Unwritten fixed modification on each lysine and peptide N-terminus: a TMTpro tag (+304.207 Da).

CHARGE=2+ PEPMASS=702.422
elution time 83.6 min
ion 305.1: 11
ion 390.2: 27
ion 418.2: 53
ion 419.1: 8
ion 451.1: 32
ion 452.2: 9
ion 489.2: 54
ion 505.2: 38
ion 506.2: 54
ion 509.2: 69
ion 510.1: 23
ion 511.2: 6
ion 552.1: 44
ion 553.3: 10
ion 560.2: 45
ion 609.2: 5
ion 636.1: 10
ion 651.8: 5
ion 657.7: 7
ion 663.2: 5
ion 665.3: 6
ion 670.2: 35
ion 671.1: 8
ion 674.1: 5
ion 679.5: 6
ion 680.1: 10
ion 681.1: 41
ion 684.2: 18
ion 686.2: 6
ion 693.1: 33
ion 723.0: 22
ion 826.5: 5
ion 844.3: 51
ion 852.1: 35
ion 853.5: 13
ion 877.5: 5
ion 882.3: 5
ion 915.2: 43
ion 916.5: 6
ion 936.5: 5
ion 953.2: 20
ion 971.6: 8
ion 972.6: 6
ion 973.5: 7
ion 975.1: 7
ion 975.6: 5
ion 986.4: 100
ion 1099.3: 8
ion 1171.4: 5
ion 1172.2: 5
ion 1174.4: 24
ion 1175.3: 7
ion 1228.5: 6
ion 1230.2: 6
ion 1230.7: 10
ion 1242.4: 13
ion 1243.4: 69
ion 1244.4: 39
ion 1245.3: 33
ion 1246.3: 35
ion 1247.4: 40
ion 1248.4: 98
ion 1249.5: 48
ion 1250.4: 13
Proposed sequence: LAAYETK, 0.99
Chemical formula: C52[13C]14H108N10[15N]4O18
Share of listed intensity explained: 42%
Backbone bonds with an ion: 6 of 6
Residues whose order the peaks leave open: none
Assignments: {"y1": 451.1, "y2": 552.1, "y3": 681.1, "y4": 844.3, "y5": 915.2, "y6": 986.4, "b1": 418.2, "b2": 489.2, "b3": 560.2, "b4": 723.0, "b5": 852.1, "b6": 953.2, "y3-H2O": 663.2, "a1": 390.2, "p-H2O 2+": 693.1, "b1 M+1": 419.1, "y1 M+1": 452.2}

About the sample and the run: Sample origin: Bacillus phage SPO1. Experimental condition: material: phage-infected cell lysate; extract: soluble protein after heat treatment (PISA); multiplexed conditions: buffer control, 3′3′-cGAMP 200 µM, 3′3′-cGG 200 µM; heat gradient 48–58 °C. Protein cleavage by trypsin. The instrument in this experiment was Orbitrap Eclipse; ions were fragmented by CID. Fragment masses are of low resolution, good to about 0.5 m/z.